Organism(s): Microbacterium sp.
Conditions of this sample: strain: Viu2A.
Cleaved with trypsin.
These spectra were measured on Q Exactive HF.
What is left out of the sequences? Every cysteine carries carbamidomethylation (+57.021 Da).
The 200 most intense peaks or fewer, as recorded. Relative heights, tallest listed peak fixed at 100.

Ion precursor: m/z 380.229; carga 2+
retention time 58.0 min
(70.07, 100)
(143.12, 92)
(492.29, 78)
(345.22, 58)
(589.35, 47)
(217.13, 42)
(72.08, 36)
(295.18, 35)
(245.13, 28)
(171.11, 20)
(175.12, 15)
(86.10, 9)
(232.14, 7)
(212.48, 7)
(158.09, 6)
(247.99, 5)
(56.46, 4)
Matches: {"AVPFIGR": 0.99}
Chemical formula: C36H58N10O8 | Matched intensity: 97% | Bonds covered: 5 of 6 | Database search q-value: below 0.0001 | Order not fixed by the main ion series: A1-V2
What each peak is: 70.07: imm. P, 72.08: imm. V, 86.10: imm. L/I, 143.12: a2, 158.09: y1-NH3, 171.11: b2, 175.12: y1, 217.13: int. PF-CO, 232.14: y2, 245.13: int. PF, 295.18: y5++, 345.22: y3, 492.29: y4, 589.35: y5